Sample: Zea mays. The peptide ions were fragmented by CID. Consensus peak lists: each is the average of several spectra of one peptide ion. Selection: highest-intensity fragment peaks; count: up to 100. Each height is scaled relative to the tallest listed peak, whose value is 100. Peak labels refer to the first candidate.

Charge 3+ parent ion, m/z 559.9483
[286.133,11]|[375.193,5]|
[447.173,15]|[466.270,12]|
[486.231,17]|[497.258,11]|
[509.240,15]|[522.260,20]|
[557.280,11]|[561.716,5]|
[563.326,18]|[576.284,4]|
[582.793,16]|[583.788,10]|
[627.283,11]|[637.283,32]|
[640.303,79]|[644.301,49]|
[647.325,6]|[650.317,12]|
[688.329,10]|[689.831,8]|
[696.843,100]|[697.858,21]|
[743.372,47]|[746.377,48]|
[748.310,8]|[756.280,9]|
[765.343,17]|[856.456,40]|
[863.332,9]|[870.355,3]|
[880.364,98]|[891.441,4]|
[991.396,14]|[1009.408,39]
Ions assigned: 486.231 y4; 557.280 y5 +A; 644.301 y6 +S; 743.372 y7 +V; 856.456 y8 +L; 497.258 y9 2+ +H; 582.793 y11 2+ +GN; 696.843 y13 2+ +LD; 746.377 y14 2+ +V; 286.133 b3 +GEV; 640.303 b13 2+; 627.283 y6-NH3; 688.329 y13-NH3 2+; 509.240 b10-NH3 2+
Putative peptide: GEVLDGNHLVSASSHR [0.99]
Calculated monoisotopic mass: 1676.8230 Da; Backbone bonds with an ion: 10 of 15; Stretches of unproven order: G1-E2, L4-D5, G6-N7, S14-R16